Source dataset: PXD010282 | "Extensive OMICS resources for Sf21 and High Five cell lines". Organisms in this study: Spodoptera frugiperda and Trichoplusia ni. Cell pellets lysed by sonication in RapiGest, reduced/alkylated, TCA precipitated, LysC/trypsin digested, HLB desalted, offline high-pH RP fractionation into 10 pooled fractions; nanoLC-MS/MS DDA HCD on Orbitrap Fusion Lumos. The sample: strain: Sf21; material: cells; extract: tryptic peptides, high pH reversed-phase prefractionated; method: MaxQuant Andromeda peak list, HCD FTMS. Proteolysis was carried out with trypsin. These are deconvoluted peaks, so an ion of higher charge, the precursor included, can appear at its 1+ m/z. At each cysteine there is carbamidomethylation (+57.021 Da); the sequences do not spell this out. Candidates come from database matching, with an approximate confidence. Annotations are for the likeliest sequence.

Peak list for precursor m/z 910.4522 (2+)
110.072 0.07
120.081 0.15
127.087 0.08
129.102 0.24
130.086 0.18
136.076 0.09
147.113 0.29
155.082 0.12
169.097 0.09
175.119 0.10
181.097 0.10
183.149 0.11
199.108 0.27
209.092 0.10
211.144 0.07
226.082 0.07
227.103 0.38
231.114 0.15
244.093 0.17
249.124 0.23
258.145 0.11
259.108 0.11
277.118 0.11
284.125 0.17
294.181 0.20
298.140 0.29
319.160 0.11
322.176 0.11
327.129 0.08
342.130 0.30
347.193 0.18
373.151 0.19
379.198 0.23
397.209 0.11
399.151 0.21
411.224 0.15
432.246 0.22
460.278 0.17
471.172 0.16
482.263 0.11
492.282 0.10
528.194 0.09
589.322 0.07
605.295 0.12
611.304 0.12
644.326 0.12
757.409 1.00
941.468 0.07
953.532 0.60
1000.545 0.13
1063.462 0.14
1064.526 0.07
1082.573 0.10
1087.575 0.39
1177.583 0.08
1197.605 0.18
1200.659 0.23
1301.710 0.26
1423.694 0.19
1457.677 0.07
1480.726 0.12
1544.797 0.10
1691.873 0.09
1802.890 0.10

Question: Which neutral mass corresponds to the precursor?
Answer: Mass (neutral) 1818.890 Da, computed as (m/z − 1.00728) × 2.

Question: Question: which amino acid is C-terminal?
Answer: K, that is, lysine.

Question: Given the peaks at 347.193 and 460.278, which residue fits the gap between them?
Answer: The peaks are 113.085 apart, matching leucine or isoleucine (L/I) with residue mass 113.084.

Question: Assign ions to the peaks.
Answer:
mz,ion
147.113,y1
347.193,y3
460.278,y4
589.322,y5
757.409,y7
953.532,y9
1082.573,y10
1197.605,y11
1423.694,y13
1480.726,y14
227.103,b2
397.209,b4
129.102,y1-H2O
130.086,y1-NH3
258.145,y2-H2O
209.092,b2-H2O
322.176,b3-H2O
379.198,b4-H2O
605.295,b6-H2O
199.108,a2
127.087,internal GP-CO
155.082,internal GP
169.097,internal PA
183.149,internal PL-CO
211.144,internal PL
284.125,internal GPE
294.181,internal PVP
298.140,internal PAE
342.130,internal PED
399.151,internal GPED
411.224,internal PAEL
471.172,internal PEDE
482.263,internal PAELA
611.304,internal PAELAE

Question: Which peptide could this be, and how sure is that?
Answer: {"EPLGPEDEPVPAELAEK": "99%"}